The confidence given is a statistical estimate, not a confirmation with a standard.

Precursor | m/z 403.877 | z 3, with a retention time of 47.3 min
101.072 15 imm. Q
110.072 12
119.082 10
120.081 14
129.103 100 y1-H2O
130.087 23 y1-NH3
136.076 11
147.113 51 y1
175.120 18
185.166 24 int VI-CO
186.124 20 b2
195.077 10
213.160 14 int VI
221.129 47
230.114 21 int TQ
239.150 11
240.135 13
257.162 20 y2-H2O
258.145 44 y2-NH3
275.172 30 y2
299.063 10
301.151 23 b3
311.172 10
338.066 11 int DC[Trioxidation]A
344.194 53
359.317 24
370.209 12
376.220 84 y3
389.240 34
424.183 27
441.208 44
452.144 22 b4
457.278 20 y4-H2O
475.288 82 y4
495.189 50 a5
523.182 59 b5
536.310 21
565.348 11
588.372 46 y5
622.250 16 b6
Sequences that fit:
- GKDC[Trioxidation]AVIVTQK (0.90)
Explained intensity: 66%
Bonds covered: 9 of 10
Taxon: Homo sapiens
Neutral mass: 1208.609 Da
Residues the ladder does not order: G1-K2

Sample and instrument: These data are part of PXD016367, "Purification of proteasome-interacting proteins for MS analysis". Organism of origin: Homo sapiens. The study screens for proteins that interact with the proteasome in human HCT116 cells. Cells with an endogenous PSMD6-EGFP-3xFLAG knock-in and untagged wild-type cells were formaldehyde cross-linked, and proteasome complexes were affinity-purified with anti-FLAG beads for LC-MS/MS, with wild type as the background control. Proteolysis: trypsin. Mass spectrometer Q Exactive, fragmentation HCD.